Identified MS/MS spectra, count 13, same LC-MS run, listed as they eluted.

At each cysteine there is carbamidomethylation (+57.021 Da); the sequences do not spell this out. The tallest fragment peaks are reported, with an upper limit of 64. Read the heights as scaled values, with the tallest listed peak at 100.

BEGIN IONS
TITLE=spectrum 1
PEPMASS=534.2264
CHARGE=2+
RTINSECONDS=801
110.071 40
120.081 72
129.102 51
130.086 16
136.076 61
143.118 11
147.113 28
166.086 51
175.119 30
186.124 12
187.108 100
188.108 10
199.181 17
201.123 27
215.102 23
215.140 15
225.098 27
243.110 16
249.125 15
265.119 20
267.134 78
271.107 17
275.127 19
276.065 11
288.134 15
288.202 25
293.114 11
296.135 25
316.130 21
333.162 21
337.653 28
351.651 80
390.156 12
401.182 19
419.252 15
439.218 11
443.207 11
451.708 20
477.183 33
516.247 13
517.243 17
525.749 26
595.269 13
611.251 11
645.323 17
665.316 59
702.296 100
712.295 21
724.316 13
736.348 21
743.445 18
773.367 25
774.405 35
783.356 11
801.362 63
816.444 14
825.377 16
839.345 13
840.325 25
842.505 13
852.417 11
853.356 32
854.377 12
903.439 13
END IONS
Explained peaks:
  166.086 y1+ +F
  595.269 y5+
  724.316 y6+ +E
  853.356 y7+ +E
  215.102 b2+ +DV
  187.108 a2+
  120.081 Imm-F
Possible sequences:
  DVEEGDEKF: fairly confident
Precursor mass error: -6.8 ppm
Stretches of unproven order: D1-V2, G5-K8

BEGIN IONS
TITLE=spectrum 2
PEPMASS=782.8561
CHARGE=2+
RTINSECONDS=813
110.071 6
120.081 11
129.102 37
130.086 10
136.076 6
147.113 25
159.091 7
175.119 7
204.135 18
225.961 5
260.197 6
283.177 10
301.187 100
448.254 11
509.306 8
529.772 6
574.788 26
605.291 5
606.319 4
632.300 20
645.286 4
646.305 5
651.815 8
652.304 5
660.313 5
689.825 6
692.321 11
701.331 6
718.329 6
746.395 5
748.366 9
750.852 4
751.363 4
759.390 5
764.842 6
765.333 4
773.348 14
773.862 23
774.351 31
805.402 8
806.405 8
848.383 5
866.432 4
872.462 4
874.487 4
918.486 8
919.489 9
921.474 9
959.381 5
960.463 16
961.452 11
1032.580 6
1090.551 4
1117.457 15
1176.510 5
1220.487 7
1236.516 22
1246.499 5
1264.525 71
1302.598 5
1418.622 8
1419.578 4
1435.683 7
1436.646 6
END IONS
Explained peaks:
  147.113 y1+ +K
  204.135 y2+ +G
  301.187 y3+ +P
  448.254 y4+ +F
  606.319 y6+ +GT
  574.788 y10++
  632.300 y11++ +D
  689.825 y12++ +D
  959.381 b7+
  1117.457 b9+ +GT
  1264.525 b10+ +F
  129.102 y1-H2O+
  130.086 y1-NH3+
  283.177 y3-H2O+
  718.329 y7-NH3+
  1246.499 b10-H2O+
  773.862 precursor-H2O++
  774.351 precursor-NH3++
  120.081 Imm-F
  159.091 Imm-W
Possible sequences:
  WDDQREEGTFPGK: confident
Precursor mass error: +1.4 ppm
Source protein: Cytochrome c oxidase subunit (LOC118287378, A0A2U9CP18)
Location: 73-85
Stretches of unproven order: Q4-E7, G8-T9
Further peaks fit a co-eluting peptide: KDQCILISGESGAGK, charge 2, m/z 781.90; its peaks: y7+ 605.291, y8+ 692.321, y9+ 805.402, y10+ 918.486

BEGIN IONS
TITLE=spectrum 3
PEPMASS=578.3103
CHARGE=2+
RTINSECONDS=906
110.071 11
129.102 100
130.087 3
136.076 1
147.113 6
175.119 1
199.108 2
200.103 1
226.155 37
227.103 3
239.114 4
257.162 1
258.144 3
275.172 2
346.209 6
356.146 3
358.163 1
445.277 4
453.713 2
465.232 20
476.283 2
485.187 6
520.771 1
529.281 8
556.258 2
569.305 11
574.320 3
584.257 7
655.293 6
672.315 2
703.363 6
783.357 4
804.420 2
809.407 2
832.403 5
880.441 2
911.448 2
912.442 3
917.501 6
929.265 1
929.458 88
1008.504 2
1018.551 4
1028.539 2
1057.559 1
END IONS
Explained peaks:
  175.119 y1+ +R
  476.283 y4+ +ITS
  804.420 y7+ +NVD
  917.501 y8+ +L
  1018.551 y9+ +T
  239.114 b2+ +HT
  569.305 precursor-H2O++
  110.071 Imm-H
Possible sequences:
  HTLNVDITSR: fairly confident
Precursor mass error: +1.4 ppm
Stretches of unproven order: N4-D6, I7-S9

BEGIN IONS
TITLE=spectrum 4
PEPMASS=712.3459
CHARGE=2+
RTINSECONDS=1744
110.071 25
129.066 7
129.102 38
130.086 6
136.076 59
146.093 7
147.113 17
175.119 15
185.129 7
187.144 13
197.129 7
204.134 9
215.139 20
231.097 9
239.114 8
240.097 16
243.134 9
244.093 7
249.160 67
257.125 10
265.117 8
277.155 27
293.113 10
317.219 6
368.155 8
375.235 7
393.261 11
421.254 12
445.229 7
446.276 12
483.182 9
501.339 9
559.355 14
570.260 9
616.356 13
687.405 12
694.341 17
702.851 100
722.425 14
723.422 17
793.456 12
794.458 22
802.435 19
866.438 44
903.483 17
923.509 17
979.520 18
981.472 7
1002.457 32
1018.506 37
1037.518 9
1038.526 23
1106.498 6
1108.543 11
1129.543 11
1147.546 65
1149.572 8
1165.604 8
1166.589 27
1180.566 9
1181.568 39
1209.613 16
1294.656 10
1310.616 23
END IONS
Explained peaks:
  147.113 y1+ +K
  501.339 y4+ +LQL
  687.405 y6+ +AD
  802.435 y7+ +D
  903.483 y8+ +T
  1018.506 y9+ +D
  1147.546 y10+ +E
  1310.616 y11+ +Y
  277.155 b2+ +IY
  129.102 y1-H2O+
  130.086 y1-NH3+
  1129.543 y10-H2O+
  249.160 a2+
  136.076 Imm-Y
Possible sequences:
  IYEDTDADLQLK: fairly confident
Precursor mass error: -7.4 ppm
Stretches of unproven order: A7-D8, L9-L11

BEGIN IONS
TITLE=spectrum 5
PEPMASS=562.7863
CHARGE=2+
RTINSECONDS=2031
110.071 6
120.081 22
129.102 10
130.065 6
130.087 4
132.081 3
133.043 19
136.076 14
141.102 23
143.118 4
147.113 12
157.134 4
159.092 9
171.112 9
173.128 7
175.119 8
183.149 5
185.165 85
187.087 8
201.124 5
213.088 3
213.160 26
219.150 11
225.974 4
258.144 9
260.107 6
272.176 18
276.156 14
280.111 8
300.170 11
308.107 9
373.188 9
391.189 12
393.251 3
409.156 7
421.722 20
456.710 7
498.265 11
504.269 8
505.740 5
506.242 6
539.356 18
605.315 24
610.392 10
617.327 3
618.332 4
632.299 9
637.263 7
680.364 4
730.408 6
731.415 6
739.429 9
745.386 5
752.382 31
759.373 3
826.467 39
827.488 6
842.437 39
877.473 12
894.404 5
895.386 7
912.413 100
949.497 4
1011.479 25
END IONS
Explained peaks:
  147.113 y1+ +K
  276.156 y2+ +E
  391.189 y3+ +D
  504.269 y4+ +I
  605.315 y5+ +T
  752.382 y6+ +F
  912.413 y7+ +C
  456.710 y7++
  1011.479 y8+ +V
  506.242 y8++
  213.160 b2+ +IV
  373.188 b3+ +C
  129.102 y1-H2O+
  130.087 y1-NH3+
  258.144 y2-H2O+
  894.404 y7-H2O+
  895.386 y7-NH3+
  185.165 a2+
  260.107 internal VC
  280.111 internal CF-CO
  308.107 internal CF
  409.156 internal CFT
  120.081 Imm-F
  133.043 Imm-C(cam)
Possible sequences:
  IVCFTIDEK: confident
Precursor mass error: -0.3 ppm
Stretches of unproven order: none

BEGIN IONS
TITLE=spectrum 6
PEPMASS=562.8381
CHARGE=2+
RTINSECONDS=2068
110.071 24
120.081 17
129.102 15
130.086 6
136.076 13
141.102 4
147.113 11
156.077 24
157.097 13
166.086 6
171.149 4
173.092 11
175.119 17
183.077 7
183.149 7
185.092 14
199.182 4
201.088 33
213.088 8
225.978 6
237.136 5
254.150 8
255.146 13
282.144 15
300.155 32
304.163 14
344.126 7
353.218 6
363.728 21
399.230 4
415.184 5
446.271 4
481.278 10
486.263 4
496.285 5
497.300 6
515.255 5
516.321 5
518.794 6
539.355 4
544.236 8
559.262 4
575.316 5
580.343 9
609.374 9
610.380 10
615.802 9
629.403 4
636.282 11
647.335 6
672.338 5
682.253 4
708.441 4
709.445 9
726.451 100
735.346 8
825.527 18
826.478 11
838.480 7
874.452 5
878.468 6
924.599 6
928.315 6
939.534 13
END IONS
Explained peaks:
  147.113 y1+ +K
  516.321 y5+
  629.403 y6+ +L
  726.451 y7+ +P
  363.728 y7++
  825.527 y8+ +V
  924.599 y9+ +V
  201.088 b2+ +EA
  300.155 b3+ +V
  399.230 b4+ +V
  496.285 b5+ +P
  609.374 b6+ +L
  129.102 y1-H2O+
  130.086 y1-NH3+
  183.077 b2-H2O+
  282.144 b3-H2O+
  173.092 a2+
  481.278 internal PLAQA
Possible sequences:
  EAVVPLAQAVK: confident
Precursor mass error: +1.4 ppm
Stretches of unproven order: E1-A2, A7-V10

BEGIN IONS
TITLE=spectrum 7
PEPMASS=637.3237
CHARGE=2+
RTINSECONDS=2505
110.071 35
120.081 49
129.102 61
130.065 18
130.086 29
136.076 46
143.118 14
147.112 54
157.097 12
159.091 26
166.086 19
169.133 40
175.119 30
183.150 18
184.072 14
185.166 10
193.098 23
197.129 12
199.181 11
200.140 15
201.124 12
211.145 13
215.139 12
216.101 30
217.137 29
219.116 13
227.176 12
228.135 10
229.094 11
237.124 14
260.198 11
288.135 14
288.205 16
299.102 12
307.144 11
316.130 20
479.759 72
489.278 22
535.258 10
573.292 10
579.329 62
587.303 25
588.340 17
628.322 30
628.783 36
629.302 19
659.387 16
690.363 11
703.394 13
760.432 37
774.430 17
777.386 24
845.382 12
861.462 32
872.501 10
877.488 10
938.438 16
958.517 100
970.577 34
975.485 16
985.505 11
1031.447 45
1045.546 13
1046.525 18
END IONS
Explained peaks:
  175.119 y1+ +R
  288.205 y2+ +L
  703.394 y6+
  774.430 y7+ +A
  861.462 y8+ +S
  958.517 y9+ +P
  479.759 y9++
  316.130 b2+ +WE
  288.135 a2+
  628.322 precursor-H2O++
  159.091 Imm-W
Possible sequences:
  WEPSACAALLR: confident
Precursor mass error: +3.4 ppm
Stretches of unproven order: W1-E2, C6-L9

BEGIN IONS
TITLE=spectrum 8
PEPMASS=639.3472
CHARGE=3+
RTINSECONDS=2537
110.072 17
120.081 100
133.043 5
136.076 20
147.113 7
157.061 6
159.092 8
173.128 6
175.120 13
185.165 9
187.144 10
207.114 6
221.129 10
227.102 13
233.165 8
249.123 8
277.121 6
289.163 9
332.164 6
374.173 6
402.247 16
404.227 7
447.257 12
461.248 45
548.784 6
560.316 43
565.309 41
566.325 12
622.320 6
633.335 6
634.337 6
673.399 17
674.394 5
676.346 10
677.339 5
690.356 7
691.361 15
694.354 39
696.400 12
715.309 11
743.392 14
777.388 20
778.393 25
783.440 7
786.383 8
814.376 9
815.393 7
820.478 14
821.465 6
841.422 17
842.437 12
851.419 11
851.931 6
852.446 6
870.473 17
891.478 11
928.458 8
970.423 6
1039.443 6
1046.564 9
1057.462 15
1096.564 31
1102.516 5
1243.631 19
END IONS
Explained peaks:
  175.120 y1+ +R
  404.227 y4+ +GAT
  461.248 y5+ +G
  560.316 y6+ +V
  673.399 y7+ +I
  820.478 y8+ +F
  1046.564 y10+ +PE
  696.400 b6+
  783.440 b7+ +S
  870.473 b8+ +S
  1096.564 b10+ +PE
  548.784 b10++
  1243.631 b11+ +F
  622.320 b11++
  852.446 b8-H2O+
  633.335 precursor-H2O+++
  227.102 internal PE
  277.121 internal EF
  374.173 internal PEF
  120.081 Imm-F
Possible sequences:
  RPTELVSSPEFIVGGATR: confident
Precursor mass error: +1.8 ppm
Stretches of unproven order: R1-V6, P9-E10, G15-T17
Further peaks fit a co-eluting peptide: FTVDHDVSSSFEYLNR, charge 3, m/z 639.30; its peaks: b2+ 249.123, y2+ 289.163, y3+ 402.247, y4+ 565.309, y5+ 694.354, b6+ 715.309, b7+ 814.376, y6+ 841.422, y7+ 928.458, y9+ 1102.516

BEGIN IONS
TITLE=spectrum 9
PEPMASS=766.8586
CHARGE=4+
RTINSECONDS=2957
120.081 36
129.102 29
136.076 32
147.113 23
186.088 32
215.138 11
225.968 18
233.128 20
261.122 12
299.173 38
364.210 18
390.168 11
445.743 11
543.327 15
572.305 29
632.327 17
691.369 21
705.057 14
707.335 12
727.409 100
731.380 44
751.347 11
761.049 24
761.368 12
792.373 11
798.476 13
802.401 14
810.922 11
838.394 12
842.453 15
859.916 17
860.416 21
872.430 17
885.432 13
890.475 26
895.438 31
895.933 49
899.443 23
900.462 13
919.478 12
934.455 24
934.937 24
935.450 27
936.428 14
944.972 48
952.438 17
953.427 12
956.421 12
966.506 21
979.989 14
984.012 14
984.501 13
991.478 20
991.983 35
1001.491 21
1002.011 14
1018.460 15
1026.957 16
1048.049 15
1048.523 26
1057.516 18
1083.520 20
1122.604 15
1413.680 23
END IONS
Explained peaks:
  147.113 y1+ +K
  691.369 y6+
  838.394 y7+ +M(ox)
  952.438 y8+ +N
  953.427 y16++
  1026.957 y17++ +F
  899.443 b8+
  934.937 b16++
  991.478 b17++ +L
  129.102 y1-H2O+
  1018.460 y17-NH3++
  120.081 Imm-F
  991.983 b17++ iso1
Possible sequences:
  VKQEVGEELFDEAHEQLMNM(ox)SSLQEK: fairly confident
Precursor mass error: -3.7 ppm
Stretches of unproven order: V1-E8, D11-Q16, S21-E25

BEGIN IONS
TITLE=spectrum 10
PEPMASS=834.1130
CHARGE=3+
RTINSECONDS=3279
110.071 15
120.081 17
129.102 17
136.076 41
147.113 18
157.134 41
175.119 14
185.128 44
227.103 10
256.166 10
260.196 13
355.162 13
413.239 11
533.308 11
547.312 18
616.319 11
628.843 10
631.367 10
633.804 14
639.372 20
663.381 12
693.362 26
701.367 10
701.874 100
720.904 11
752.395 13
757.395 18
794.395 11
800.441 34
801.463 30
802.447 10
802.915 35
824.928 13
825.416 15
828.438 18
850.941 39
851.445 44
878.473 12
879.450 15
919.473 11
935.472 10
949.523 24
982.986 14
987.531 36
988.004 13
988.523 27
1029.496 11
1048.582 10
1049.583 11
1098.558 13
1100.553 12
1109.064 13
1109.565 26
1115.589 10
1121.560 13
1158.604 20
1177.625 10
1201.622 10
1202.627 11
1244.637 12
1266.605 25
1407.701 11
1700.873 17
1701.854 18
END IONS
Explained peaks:
  147.113 y1+ +K
  260.196 y2+ +L
  631.367 y5+ +LEE
  801.463 y7+ +GL
  987.531 y9+ +GE
  1115.589 y10+ +Q
  1244.637 y11+ +E
  1407.701 y12+ +Y
  1700.873 y15+ +PPV
  850.941 y15++
  919.473 y16++ +H
  988.004 y17++ +H
  1109.064 y19++ +EL
  1158.604 y20++ +V
  185.128 b2+ +AL
  413.239 b4+ +VE
  663.381 b6+ +LH
  800.441 b7+ +H
  547.312 b10++ +PPV
  628.843 b11++ +Y
  693.362 b12++ +E
  757.395 b13++ +Q
  935.472 b17++
  129.102 y1-H2O+
  1098.558 y10-NH3+
  1100.553 y19-NH3++
  157.134 a2+
  828.438 precursor-NH3+++
  110.071 Imm-H
  136.076 Imm-Y
  851.445 y15++ iso1
  1109.565 y19++ iso1
Possible sequences:
  ALVELHHPPVYEQGEGLLEELK: fairly confident
Precursor mass error: +6.5 ppm
Stretches of unproven order: A1-L2, P8-V10, G14-E15, G16-L17, L18-E20

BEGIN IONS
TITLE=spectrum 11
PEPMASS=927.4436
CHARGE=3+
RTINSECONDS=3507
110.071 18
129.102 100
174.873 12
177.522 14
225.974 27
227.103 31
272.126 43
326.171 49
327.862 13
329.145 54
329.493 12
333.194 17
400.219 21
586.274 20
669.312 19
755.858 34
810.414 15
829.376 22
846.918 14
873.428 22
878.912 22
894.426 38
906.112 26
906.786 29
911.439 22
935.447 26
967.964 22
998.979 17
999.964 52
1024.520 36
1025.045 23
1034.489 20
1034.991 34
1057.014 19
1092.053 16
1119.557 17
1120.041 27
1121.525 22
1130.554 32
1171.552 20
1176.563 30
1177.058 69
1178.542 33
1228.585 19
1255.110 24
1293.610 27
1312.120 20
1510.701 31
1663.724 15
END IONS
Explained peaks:
  1034.489 y8+
  1171.552 y9+ +H
  586.274 y9++
  1510.701 y12+ +PNQ
  755.858 y12++
  829.376 y13++ +M(ox)
  878.912 y14++ +V
  935.447 y15++ +I
  999.964 y16++ +E
  1178.542 y19++ +DEI
  894.426 y22+++ +PEV
  326.171 b3+ +VPE
  669.312 b6+ +VDE
  911.439 b8+ +IE
  1024.520 b9+ +I
  129.102 y1-H2O+
  906.112 precursor-CH4SO+++
  110.071 Imm-H
Possible sequences:
  VPEVDEIEIVM(ox)PNQHYFTIDM(ox)TK: fairly confident
Precursor mass error: +0.2 ppm
Stretches of unproven order: P2-E3, D5-E6, P12-Q14, Y16-K23

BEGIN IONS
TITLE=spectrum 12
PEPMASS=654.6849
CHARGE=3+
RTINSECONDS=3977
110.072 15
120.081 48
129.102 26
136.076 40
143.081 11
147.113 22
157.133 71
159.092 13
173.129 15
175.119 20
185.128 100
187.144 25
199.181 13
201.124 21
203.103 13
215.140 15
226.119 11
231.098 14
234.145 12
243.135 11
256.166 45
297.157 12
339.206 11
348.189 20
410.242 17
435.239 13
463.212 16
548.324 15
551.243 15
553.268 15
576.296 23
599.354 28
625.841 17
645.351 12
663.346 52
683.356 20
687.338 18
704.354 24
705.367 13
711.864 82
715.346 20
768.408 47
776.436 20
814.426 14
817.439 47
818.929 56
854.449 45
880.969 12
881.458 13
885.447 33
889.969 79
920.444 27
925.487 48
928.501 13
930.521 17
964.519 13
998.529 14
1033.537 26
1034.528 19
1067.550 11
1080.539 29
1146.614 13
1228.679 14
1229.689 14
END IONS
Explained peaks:
  175.119 y1+ +R
  435.239 y3+ +LM(ox)
  548.324 y4+ +L
  663.346 y5+ +D
  776.436 y6+ +I
  964.519 y8+ +ST
  881.458 y15++
  201.124 b2+ +LS
  715.346 b6+
  885.447 b8+ +VA
  998.529 b9+ +L
  599.354 y5-CH4SO+
  645.351 y5-H2O+
  1229.689 y11-H2O+
  1067.550 b10-H2O+
  173.129 a2+
  110.072 Imm-H
  136.076 Imm-Y
Possible sequences:
  LSDYHVVALSTIDLLM(ox)R: confident
Precursor mass error: +1.9 ppm
Stretches of unproven order: L1-S2, D3-V6, V7-A8, S10-T11, L15-M16

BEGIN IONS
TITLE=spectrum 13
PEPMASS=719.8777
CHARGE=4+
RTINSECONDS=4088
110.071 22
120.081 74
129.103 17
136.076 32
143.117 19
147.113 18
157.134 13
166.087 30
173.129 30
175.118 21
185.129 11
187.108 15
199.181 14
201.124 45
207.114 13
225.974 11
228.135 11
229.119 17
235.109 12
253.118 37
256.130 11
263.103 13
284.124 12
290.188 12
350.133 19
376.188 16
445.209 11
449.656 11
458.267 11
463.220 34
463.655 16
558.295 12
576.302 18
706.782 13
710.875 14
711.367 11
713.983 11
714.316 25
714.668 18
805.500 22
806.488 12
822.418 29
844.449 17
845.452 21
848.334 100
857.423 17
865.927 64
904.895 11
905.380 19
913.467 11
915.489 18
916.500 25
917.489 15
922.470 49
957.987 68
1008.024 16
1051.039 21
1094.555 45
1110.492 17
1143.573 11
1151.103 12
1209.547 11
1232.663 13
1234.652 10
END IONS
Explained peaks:
  147.113 y1+ +K
  805.500 y7+
  1234.652 y11+
  822.418 y15++
  865.927 y16++ +S
  922.470 y17++ +L
  957.987 y18++ +A
  1051.039 y20++ +SV
  1094.555 y21++ +S
  1151.103 y22++ +L
  201.124 b2+ +IS
  463.220 b4+ +FD
  576.302 b5+ +L
  129.103 y1-H2O+
  857.423 y16-NH3++
  913.467 y17-H2O++
  445.209 b4-H2O+
  558.295 b5-H2O+
  845.452 b8-H2O+
  173.129 a2+
  157.134 internal AL-CO
  185.129 internal AL
  187.108 internal SV
  207.114 internal SF-CO
  229.119 internal DL
  235.109 internal SF
  263.103 internal FD
  350.133 internal SFD
  376.188 internal FDL
  110.071 Imm-H
  120.081 Imm-F
Possible sequences:
  ISFDLLSSVALSGTNHEGDQPPHLTLK: fairly confident
Precursor mass error: +3.5 ppm
Stretches of unproven order: I1-S2, F3-D4, S8-V9, G13-H16, E17-Q20, P21-L26

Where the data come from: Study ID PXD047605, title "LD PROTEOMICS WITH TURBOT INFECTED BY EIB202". Sample organism: Scophthalmus maximus. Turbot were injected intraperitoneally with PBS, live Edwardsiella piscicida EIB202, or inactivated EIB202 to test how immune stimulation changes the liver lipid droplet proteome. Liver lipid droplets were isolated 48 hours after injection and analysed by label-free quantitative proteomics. Protease: trypsin. Fragment spectra were generated by HCD and measured on Q Exactive HF.